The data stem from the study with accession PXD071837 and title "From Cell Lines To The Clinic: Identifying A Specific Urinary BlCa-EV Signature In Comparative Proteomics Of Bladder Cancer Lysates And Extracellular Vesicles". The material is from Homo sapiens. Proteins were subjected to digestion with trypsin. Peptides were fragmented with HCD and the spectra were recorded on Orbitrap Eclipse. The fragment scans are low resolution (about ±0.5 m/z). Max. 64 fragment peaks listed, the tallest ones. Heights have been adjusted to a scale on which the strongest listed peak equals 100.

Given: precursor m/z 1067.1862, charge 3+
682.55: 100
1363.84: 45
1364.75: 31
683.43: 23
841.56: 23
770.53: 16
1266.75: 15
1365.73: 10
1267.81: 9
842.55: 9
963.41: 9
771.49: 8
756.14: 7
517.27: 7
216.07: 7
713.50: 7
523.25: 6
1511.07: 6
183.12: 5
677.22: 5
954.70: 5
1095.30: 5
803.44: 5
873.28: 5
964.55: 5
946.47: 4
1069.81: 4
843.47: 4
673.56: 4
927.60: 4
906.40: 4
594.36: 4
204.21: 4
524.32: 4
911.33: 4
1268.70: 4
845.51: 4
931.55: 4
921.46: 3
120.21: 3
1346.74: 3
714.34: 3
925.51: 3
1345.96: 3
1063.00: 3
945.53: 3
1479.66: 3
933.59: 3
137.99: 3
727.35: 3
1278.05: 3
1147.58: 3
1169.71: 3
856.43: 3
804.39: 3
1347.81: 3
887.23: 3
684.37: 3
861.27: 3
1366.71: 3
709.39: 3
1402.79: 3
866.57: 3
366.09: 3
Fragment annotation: y_5 (517.27), y_7 (713.50), y_8 (770.53), y_9 (841.56), y_10 (954.70), y_12 (1169.71), y_13 (1266.75), y_14 (1363.84), y_14++ (682.55), y_15++ (756.14), y_17++ (861.27), b_2 (216.07), b_8 (803.44), b_9 (963.41), b_11 (1147.58), b_14 (1479.66), b_16++ (845.51), b_9-H2O (945.53), b_9-NH3 (946.47), F immonium (120.21), y_7 isotope (714.34), y_8 isotope (771.49), b_8 isotope (804.39), y_9 isotope (842.55), b_9 isotope (964.55), y_13 isotope (1267.81), y_14 isotope (1364.75)
Peptide: NTAPAGYQC(+57.02)PSC(+57.02)N(+0.98)GPIFPPTNLAGPVASALR
Certainty: medium
Could also be: NTAPAGYQC(+57.02)PSC(+57.02)NGPIFPPTNLAGPVASALR with an M+1 precursor [very low]
Source protein: Zinc finger protein-like 1 (ZFPL1, O95159) | Location: 89-119